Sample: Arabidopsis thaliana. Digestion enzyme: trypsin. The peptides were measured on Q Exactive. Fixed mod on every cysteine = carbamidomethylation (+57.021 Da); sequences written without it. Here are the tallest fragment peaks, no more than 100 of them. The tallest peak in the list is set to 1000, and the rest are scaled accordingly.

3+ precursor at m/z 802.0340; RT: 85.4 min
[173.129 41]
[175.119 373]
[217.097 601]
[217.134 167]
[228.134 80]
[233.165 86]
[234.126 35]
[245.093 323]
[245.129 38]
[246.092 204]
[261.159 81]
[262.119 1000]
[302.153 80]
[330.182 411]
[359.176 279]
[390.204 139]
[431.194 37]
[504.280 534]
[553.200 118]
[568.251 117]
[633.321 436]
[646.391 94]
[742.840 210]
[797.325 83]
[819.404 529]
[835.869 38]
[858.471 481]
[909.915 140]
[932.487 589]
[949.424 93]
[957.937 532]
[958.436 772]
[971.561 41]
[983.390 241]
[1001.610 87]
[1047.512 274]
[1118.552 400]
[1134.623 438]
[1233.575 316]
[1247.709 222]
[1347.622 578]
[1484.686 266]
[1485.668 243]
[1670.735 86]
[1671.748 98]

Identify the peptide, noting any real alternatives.
FNLDPFGEHNDADLWESLER [almost certain]

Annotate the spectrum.
175.119 -> y1 | 217.134 -> internal PF-CO | 228.134 -> internal NL | 234.126 -> a2 | 245.093 -> b2-NH3 | 245.129 -> internal PF | 262.119 -> b2 | 302.153 -> internal PFG | 431.194 -> internal PFGE | 504.280 -> y4 | 568.251 -> internal PFGEH | 633.321 -> y5 | 742.840 -> y12^2 | 819.404 -> y6 | 835.869 -> y14^2 | 932.487 -> y7 | 949.424 -> y16-NH3^2 | 957.937 -> y16^2 | 958.436 -> y16^2 isotope | 1047.512 -> y8 | 1118.552 -> y9 | 1233.575 -> y10 | 1347.622 -> y11 | 1484.686 -> y12 | 1670.735 -> y14 | 1671.748 -> y14 isotope